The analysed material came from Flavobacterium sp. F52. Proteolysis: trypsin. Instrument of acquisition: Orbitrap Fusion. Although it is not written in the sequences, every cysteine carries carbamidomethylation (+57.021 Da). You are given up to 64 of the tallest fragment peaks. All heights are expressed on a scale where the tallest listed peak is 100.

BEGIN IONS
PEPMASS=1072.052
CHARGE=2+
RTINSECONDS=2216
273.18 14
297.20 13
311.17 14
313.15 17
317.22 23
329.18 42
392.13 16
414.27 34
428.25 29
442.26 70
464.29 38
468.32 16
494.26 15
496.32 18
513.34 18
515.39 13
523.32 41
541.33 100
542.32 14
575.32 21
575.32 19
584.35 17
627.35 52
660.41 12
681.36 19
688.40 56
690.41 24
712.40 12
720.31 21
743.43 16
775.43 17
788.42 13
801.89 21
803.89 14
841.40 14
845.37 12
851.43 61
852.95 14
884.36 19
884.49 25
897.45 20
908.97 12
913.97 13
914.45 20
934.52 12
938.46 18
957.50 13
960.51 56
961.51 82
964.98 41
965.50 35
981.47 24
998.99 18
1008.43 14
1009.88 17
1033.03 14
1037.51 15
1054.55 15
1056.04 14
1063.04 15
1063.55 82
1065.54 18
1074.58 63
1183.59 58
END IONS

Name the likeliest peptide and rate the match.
{"LTNIVFSNAPSDKEYFLGK": "high, 99%"}

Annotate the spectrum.
- 541.33: b5
- 1063.55: parent-NH3²⁺
- 442.26: b4
- 851.43: y15²⁺
- 1183.59: y10
- 688.40: b6
- 960.51: b9
- 627.35: y5
- 329.18: b3
- 523.32: b5-H2O
- 964.98: y17²⁺
- 464.29: y4
- 414.27: a4
- 428.25: TNIV internal
- 884.49: y7
- 317.22: y3
- 720.31: PSDKEY internal
- 801.89: y14²⁺
- 513.34: a5
- 998.99: b18²⁺
- 775.43: b7
- 1063.04: parent-H2O²⁺
- 311.17: b3-H2O
- 913.97: b16²⁺
- 660.41: a6

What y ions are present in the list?
y3, y4, y5, y7, y10, y14, y15 and y17.

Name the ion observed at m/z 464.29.
The m/z 464.29 peak is y4, meaning the last 4 residues (FLGK), charge 1+.